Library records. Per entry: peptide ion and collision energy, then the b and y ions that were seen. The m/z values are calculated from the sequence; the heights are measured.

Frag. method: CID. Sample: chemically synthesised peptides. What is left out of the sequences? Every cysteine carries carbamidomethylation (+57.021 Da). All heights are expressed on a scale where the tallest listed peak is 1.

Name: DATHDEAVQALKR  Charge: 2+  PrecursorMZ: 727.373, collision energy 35
583.817,1.000 y10(2+)|669.860,0.890 y12(2+)|1029.569,0.800 y9|914.542,0.640 y8|785.499,0.410 y7|634.341,0.370 y11(2+)|615.394,0.330 y5|540.205,0.270 b5|
714.462,0.270 y6|669.247,0.180 b6|839.353,0.180 b8|487.335,0.160 y4|740.285,0.130 b7|1151.533,0.120 b11|425.178,0.110 b4|1166.628,0.110 y10|
967.412,0.100 b9|1038.449,0.100 b10|1279.628,0.090 b12|416.298,0.080 y3|303.214,0.060 y2|515.288,0.040 y9(2+)|640.318,0.020 b12(2+)|576.270,0.010 b11(2+)|
1267.675,0.010 y11

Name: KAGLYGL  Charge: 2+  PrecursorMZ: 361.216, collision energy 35
533.308,1.000 b5|352.187,0.990 y3|590.330,0.800 b6|189.123,0.620 y2|370.245,0.430 b4|132.102,0.210 y1|522.292,0.180 y5|200.139,0.090 b2|
295.668,0.080 b6(2+)|257.161,0.020 b3|465.271,0.020 y4|593.329,0.010 y6

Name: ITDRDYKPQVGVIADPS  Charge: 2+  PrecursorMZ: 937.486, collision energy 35
836.439,1.000 b15(2+)|892.452,0.130 b7|601.294,0.050 b5|982.520,0.050 y10|743.407,0.040 b13(2+)|764.357,0.030 b6|778.925,0.030 b14(2+)|1216.632,0.030 b10|
1273.654,0.030 b11|608.820,0.020 b10(2+)|686.865,0.020 b12(2+)|1372.722,0.020 b12|772.907,0.010 y14(2+)|1117.564,0.010 b9|1671.870,0.010 b15

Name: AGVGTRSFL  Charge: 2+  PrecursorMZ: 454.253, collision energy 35
680.373,1.000 y6|390.224,0.720 y7(2+)|388.706,0.460 b8(2+)|776.405,0.390 b8|228.134,0.220 b3|623.351,0.220 y5|418.735,0.170 y8(2+)|366.202,0.150 y3|
629.337,0.110 b7|522.303,0.100 y4|542.305,0.100 b6|279.170,0.090 y2|285.156,0.090 b4|779.441,0.070 y7|132.102,0.050 y1|340.690,0.050 y6(2+)|
836.462,0.030 y8|315.172,0.020 b7(2+)|386.203,0.020 b5

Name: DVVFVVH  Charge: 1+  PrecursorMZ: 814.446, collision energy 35
560.308,1.000 b5|461.239,0.590 b4|659.376,0.410 b6|314.171,0.180 b3|501.282,0.170 y4|600.350,0.100 y5|699.419,0.100 y6|255.145,0.090 y2|
354.214,0.090 y3

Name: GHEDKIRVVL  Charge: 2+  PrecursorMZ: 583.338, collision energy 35
517.791,1.000 b9(2+)|971.588,0.270 y8|468.257,0.230 b8(2+)|842.546,0.210 y7|727.519,0.180 y6|195.088,0.170 b2|486.340,0.160 y4|439.157,0.130 b4|
599.424,0.130 y5|324.130,0.110 b3|418.722,0.090 b7(2+)|554.827,0.060 y9(2+)|567.252,0.060 b5|680.336,0.050 b6|836.437,0.030 b7|935.506,0.020 b8

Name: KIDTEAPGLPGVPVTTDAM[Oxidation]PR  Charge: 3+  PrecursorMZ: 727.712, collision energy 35
502.247,1.000 y9(2+)|1003.488,0.910 y9|589.824,0.780 b12(2+)|628.819,0.610 y12(2+)|1004.009,0.510 b20(2+)|925.499,0.430 b9|1178.642,0.430 b12|807.367,0.220 y7|
658.341,0.210 b6|762.398,0.150 y15(2+)|955.482,0.120 b19(2+)|706.319,0.110 y6|490.244,0.080 y4|540.290,0.080 b11(2+)|687.885,0.080 b14(2+)|605.271,0.070 y5|
1079.573,0.070 b11|638.351,0.060 b13(2+)|846.446,0.060 b17(2+)|272.172,0.040 y2|881.965,0.040 b18(2+)|906.435,0.040 y8|419.207,0.030 y3|587.304,0.030 b5|
463.253,0.020 b9(2+)|511.779,0.020 b10(2+)|551.782,0.020 y10(2+)|685.361,0.020 y13(2+)|788.933,0.020 b16(2+)|797.917,0.020 y16(2+)|812.415,0.020 b8|912.962,0.020 y18(2+)|
1256.630,0.020 y12|713.872,0.010 y14(2+)|738.409,0.010 b15(2+)|755.393,0.010 b7

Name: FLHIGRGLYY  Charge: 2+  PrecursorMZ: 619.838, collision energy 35
529.301,1.000 b9(2+)|489.761,0.490 y8(2+)|728.373,0.470 y6|515.250,0.360 y4|894.531,0.250 b8|447.769,0.230 b8(2+)|978.516,0.190 y8|261.160,0.160 b2|
345.145,0.130 y2|511.303,0.130 b4|1057.594,0.060 b9|724.425,0.040 b6|781.447,0.040 b7|182.081,0.030 y1|671.351,0.030 y5|391.227,0.020 b7(2+)|
398.219,0.020 b3|568.324,0.020 b5|546.303,0.010 y9(2+)

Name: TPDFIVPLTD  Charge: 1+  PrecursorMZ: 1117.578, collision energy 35
673.356,1.000 b6|984.540,0.260 b9|445.229,0.220 y4|883.492,0.190 b8|574.287,0.170 b5|544.298,0.120 y5|461.203,0.040 b4|657.382,0.020 y6|
770.408,0.020 b7|804.450,0.020 y7|919.477,0.010 y8

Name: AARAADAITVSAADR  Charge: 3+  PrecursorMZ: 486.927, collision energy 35
519.252,1.000 y5|361.183,0.430 y3|432.220,0.320 y4|421.230,0.250 b9(2+)|470.764,0.220 b10(2+)|618.321,0.220 y6|719.368,0.220 y7|514.280,0.190 b11(2+)|
740.405,0.170 b8|370.706,0.150 b8(2+)|549.799,0.150 b12(2+)|360.188,0.140 y7(2+)|585.317,0.100 b13(2+)|309.664,0.080 y6(2+)|627.321,0.080 b7|841.453,0.080 b9|
290.146,0.070 y2|416.730,0.070 y8(2+)|175.119,0.040 y1|452.248,0.040 y9(2+)|556.284,0.030 b6|314.164,0.020 b7(2+)|580.799,0.020 y12(2+)|642.831,0.020 b14(2+)|
832.452,0.020 y8|260.130,0.010 y5(2+)|370.220,0.010 b4|441.257,0.010 b5